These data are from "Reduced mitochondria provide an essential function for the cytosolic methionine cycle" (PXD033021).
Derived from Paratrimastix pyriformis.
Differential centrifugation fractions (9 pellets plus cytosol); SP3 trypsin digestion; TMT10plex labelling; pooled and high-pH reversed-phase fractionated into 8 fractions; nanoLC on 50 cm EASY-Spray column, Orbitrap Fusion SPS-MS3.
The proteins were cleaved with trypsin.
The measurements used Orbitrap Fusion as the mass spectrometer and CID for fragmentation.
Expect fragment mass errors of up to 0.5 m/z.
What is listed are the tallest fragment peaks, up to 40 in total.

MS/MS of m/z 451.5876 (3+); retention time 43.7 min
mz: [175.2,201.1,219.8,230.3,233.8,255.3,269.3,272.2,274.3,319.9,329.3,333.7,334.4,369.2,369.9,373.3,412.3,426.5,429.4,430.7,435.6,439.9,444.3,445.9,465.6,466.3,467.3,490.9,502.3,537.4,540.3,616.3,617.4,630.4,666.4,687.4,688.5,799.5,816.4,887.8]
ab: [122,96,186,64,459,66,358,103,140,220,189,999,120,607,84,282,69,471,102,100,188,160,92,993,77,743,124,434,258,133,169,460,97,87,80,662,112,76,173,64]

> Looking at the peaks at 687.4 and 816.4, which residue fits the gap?
The residue mass of glutamate (E) is 129.0, which matches the gap of 129.0.

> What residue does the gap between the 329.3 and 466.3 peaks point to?
The residue mass of histidine (H) is 137.1, which matches the gap of 137.0.

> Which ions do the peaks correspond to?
{"y1": 175.2, "b2++": 233.8, "b3++": 269.3, "y2": 274.3, "b1": 329.3, "b4++": 333.7, "b5++": 369.2, "y3": 373.3, "b6++": 426.5, "y8++": 444.3, "parent-H2O+++": 445.9, "b2": 466.3, "b2 isotope": 467.3, "b7++": 490.9, "y4": 502.3, "b3": 537.4, "b8++": 540.3, "y5": 616.3, "y5 isotope": 617.4, "b4": 666.4, "y6": 687.4, "y6 isotope": 688.5, "y7-NH3": 799.5, "y7": 816.4}

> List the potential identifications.
[+229.1629]-VHAEANEVVR
Probability: 0.99